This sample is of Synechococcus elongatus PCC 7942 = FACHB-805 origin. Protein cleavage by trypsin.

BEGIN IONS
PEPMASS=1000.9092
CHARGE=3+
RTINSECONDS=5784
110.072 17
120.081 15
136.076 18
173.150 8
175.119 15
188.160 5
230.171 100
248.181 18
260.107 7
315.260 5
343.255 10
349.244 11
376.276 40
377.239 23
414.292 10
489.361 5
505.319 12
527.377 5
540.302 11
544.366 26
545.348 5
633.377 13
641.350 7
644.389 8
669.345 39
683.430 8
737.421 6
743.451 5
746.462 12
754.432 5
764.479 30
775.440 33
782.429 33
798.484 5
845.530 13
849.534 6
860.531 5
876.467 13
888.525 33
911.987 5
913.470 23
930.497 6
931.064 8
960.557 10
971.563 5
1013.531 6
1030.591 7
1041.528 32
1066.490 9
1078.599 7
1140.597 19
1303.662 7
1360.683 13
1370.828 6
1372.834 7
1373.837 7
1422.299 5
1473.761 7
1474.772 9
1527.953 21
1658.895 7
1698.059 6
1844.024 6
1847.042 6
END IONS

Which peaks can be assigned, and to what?
376.276 -> y1 | 505.319 -> y2 | 633.377 -> y3 | 746.462 -> y4 | 845.530 -> y5 | 960.557 -> y6 | 1527.953 -> y9 | 764.479 -> y9++ | 1698.059 -> y11 | 849.534 -> y11++ | 931.064 -> y12++ | 377.239 -> b1 | 540.302 -> b2 | 669.345 -> b3 | 782.429 -> b4 | 913.470 -> b5 | 1041.528 -> b6 | 1140.597 -> b7 | 1303.662 -> b8 | 1360.683 -> b9 | 1473.761 -> b10 | 1078.599 -> b14++ | 349.244 -> a1 | 641.350 -> a3 | 754.432 -> a4 | 1013.531 -> a6 | 260.107 -> MQ internal | 683.430 -> PLK(+229.16)D internal | 120.081 -> F immonium | 136.076 -> Y immonium | 230.171 -> whole tag

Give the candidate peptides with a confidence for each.
(+229.16)-FYEIMQVYGLPLK(+229.16)DVIQEK(+229.16), probability 99%
Probably co-isolated: (+229.16)-LALSEIDEIVLVGGSTR, charge 2, m/z 1001.07; its peaks: 175.119 -> y1 | 414.292 -> b2 | 527.377 -> b3 | 743.451 -> b5 | 971.563 -> b7 | 1030.591 -> y10 | 1474.772 -> y14 | 1658.895 -> y16